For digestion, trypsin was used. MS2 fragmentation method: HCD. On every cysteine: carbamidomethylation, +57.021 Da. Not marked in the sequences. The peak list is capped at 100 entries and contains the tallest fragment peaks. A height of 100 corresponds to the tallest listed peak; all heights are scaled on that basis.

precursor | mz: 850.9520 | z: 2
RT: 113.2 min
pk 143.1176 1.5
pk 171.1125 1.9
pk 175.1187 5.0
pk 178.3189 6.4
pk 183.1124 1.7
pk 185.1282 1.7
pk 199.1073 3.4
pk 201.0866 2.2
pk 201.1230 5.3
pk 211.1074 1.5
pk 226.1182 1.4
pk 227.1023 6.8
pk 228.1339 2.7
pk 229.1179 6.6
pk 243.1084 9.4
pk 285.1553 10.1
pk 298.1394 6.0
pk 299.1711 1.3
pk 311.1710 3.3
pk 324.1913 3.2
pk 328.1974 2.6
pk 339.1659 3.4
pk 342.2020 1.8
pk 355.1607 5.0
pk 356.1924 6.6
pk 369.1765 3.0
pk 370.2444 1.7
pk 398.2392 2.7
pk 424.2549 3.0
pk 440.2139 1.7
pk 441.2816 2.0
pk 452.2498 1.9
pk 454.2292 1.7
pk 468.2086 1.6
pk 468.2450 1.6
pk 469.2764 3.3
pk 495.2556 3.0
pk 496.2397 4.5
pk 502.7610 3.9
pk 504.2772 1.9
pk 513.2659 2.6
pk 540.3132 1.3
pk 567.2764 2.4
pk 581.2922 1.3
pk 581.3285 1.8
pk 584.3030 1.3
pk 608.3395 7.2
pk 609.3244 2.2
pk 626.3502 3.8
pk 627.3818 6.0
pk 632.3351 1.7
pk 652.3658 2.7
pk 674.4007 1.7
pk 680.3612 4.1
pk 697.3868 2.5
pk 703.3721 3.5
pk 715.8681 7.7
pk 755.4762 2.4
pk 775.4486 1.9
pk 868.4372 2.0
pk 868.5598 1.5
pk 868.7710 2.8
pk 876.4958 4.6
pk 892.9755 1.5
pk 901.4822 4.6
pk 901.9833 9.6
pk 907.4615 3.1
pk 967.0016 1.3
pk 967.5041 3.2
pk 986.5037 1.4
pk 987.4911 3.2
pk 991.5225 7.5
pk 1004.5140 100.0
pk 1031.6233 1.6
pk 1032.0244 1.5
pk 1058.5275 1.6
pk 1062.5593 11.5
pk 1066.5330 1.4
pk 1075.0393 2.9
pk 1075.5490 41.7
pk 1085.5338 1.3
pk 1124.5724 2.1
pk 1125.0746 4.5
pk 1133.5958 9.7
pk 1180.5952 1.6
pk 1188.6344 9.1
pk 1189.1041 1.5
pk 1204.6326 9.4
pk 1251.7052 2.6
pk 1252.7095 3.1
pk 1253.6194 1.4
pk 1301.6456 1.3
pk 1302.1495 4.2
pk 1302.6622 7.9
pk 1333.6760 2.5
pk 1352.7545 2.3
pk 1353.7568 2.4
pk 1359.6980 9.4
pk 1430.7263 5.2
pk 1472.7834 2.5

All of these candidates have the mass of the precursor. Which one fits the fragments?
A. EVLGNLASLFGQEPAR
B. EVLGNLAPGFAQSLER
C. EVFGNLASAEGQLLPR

B - EVLGNLAPGFAQSLER. How many b and y ions match? 14 for A, 16 for B and 3 for C.

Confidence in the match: 99%
Annotation:
- int(LG-CO), 143.1176
- int(LG), 171.1125
- y1, 175.1187
- int(LA), 185.1282
- a2, 201.1230
- b2-H2O, 211.1074
- int(APG), 226.1182
- int(NL), 228.1339
- b2, 229.1179
- int(LGN), 285.1553
- int(NLA), 299.1711
- b3-H2O, 324.1913
- b3, 342.2020
- int(GNLA), 356.1924
- int(LGNL), 398.2392
- b5-H2O, 495.2556
- b5-NH3, 496.2397
- y9++, 502.7610
- y4, 504.2772
- b5, 513.2659
- b6-H2O, 608.3395
- b6-NH3, 609.3244
- b6, 626.3502
- y5, 632.3351
- b7, 697.3868
- y6, 703.3721
- y8, 907.4615
- y9-H2O, 986.5037
- y9-NH3, 987.4911
- y9, 1004.5140
- y10-NH3, 1058.5275
- y10, 1075.5490
- b12-NH3, 1180.5952
- y11, 1188.6344
- y13, 1359.6980
- y14, 1472.7834